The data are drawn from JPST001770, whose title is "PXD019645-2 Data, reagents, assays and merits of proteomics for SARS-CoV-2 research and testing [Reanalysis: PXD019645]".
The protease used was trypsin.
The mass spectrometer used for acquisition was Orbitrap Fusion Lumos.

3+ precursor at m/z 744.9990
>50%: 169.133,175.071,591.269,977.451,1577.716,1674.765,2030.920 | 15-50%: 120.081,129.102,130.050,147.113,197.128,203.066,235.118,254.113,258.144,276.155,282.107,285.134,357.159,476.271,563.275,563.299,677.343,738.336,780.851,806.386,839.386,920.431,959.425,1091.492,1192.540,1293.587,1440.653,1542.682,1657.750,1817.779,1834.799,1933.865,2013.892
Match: DSPVC(+57.02)PHFTTNGNENSSIEK
Estimated probability: 0.99
Other contenders: none in contention
Share of listed intensity explained: 91%
Cleavages seen: 17 of 19
Observed mass: 2231.975 Da
Residues whose order the peaks leave open: D1-S2, S17-I18
Ion assignments:
immonium F	120.081
y1-H2O	129.102
y1	147.113
int PV-CO	169.133
a2	175.071
int PV	197.128
b2	203.066
int PH	235.118
y2-H2O	258.144
y2	276.155
b3-H2O	282.107
int HF	285.134
int PVC(+57.02)	357.159
y4	476.271
y5	563.299
int PVC(+57.02)PH	591.269
y6	677.343
int PVC(+57.02)PHF	738.336
y14-NH3 2+	780.851
y7	806.386
y8	920.431
y9	977.451
y10	1091.492
y11	1192.540
y12	1293.587
y13	1440.653
y14	1577.716
y15-NH3	1657.750
y15	1674.765
y16-NH3	1817.779
y16	1834.799
y17	1933.865
y18-NH3	2013.892
y18	2030.920